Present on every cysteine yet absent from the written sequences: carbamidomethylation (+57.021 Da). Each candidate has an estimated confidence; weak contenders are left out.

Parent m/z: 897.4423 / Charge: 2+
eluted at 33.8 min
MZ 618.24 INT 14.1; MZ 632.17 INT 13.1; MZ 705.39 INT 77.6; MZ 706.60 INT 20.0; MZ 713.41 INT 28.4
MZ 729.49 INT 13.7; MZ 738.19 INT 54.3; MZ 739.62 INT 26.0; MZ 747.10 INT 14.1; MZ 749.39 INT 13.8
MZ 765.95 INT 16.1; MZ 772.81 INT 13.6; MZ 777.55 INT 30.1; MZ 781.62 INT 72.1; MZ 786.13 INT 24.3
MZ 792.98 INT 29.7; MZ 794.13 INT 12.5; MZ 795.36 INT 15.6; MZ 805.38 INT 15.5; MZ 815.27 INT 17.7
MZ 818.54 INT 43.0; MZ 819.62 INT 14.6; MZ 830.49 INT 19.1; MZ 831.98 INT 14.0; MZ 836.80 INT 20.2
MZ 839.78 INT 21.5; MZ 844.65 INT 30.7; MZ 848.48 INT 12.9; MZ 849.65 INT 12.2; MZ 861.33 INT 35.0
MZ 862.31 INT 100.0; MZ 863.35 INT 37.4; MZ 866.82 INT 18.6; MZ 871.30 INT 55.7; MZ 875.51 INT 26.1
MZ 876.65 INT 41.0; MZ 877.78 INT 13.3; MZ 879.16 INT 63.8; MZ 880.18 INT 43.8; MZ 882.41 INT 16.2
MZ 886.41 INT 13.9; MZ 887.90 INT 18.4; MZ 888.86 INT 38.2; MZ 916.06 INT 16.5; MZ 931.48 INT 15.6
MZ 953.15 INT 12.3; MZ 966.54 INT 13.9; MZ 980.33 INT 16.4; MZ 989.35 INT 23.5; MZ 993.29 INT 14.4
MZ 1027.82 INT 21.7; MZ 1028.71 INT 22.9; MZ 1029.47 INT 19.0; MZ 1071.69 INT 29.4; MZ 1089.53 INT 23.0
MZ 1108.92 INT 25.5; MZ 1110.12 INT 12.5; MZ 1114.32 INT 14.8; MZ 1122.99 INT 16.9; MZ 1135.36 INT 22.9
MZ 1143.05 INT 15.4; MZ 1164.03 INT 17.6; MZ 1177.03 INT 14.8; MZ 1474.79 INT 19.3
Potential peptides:
#1 TMSPSMDILISSNLER 90%
Theoretical neutral mass: 1792.8699 Da
Mass error: +0.1 ppm
Order taken from the database: T1-M2, P4-I8, S12-R16
Fragment annotation:
MZ 618.24 INT 14.1 y5; MZ 632.17 INT 13.1 unknown; MZ 705.39 INT 77.6 y6; MZ 706.60 INT 20.0 unknown; MZ 713.41 INT 28.4 unknown
MZ 729.49 INT 13.7 unknown; MZ 738.19 INT 54.3 y13^2; MZ 739.62 INT 26.0 unknown; MZ 747.10 INT 14.1 unknown; MZ 749.39 INT 13.8 unknown
MZ 765.95 INT 16.1 unknown; MZ 772.81 INT 13.6 unknown; MZ 777.55 INT 30.1 unknown; MZ 781.62 INT 72.1 y14^2; MZ 786.13 INT 24.3 unknown
MZ 792.98 INT 29.7 unknown; MZ 794.13 INT 12.5 unknown; MZ 795.36 INT 15.6 unknown; MZ 805.38 INT 15.5 unknown; MZ 815.27 INT 17.7 unknown
MZ 818.54 INT 43.0 y7; MZ 819.62 INT 14.6 y7 iso1; MZ 830.49 INT 19.1 unknown; MZ 831.98 INT 14.0 unknown; MZ 836.80 INT 20.2 unknown
MZ 839.78 INT 21.5 unknown; MZ 844.65 INT 30.7 unknown; MZ 848.48 INT 12.9 unknown; MZ 849.65 INT 12.2 unknown; MZ 861.33 INT 35.0 unknown
MZ 862.31 INT 100.0 unknown; MZ 863.35 INT 37.4 unknown; MZ 866.82 INT 18.6 unknown; MZ 871.30 INT 55.7 unknown; MZ 875.51 INT 26.1 unknown
MZ 876.65 INT 41.0 unknown; MZ 877.78 INT 13.3 unknown; MZ 879.16 INT 63.8 unknown; MZ 880.18 INT 43.8 unknown; MZ 882.41 INT 16.2 unknown
MZ 886.41 INT 13.9 unknown; MZ 887.90 INT 18.4 unknown; MZ 888.86 INT 38.2 parent-H2O^2; MZ 916.06 INT 16.5 unknown; MZ 931.48 INT 15.6 y8
MZ 953.15 INT 12.3 unknown; MZ 966.54 INT 13.9 unknown; MZ 980.33 INT 16.4 unknown; MZ 989.35 INT 23.5 unknown; MZ 993.29 INT 14.4 unknown
MZ 1027.82 INT 21.7 unknown; MZ 1028.71 INT 22.9 unknown; MZ 1029.47 INT 19.0 unknown; MZ 1071.69 INT 29.4 unknown; MZ 1089.53 INT 23.0 b10
MZ 1108.92 INT 25.5 unknown; MZ 1110.12 INT 12.5 unknown; MZ 1114.32 INT 14.8 unknown; MZ 1122.99 INT 16.9 unknown; MZ 1135.36 INT 22.9 unknown
MZ 1143.05 INT 15.4 unknown; MZ 1164.03 INT 17.6 unknown; MZ 1177.03 INT 14.8 unknown; MZ 1474.79 INT 19.3 y13

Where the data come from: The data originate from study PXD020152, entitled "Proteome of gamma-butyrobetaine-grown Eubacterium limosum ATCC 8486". Biological source: Eubacterium limosum. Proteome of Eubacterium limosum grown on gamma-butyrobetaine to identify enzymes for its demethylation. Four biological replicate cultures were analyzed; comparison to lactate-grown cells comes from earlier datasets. Sample details: strain: ATCC 8486; genome: CP019962.1; material: cells; treatment: gamma-butyrobetaine as growth substrate; dose: 50 mM; medium: defined anaerobic low salt medium. The protease here was trypsin. Spectrometer: Orbitrap Fusion. Expect fragment mass errors of up to 0.5 m/z.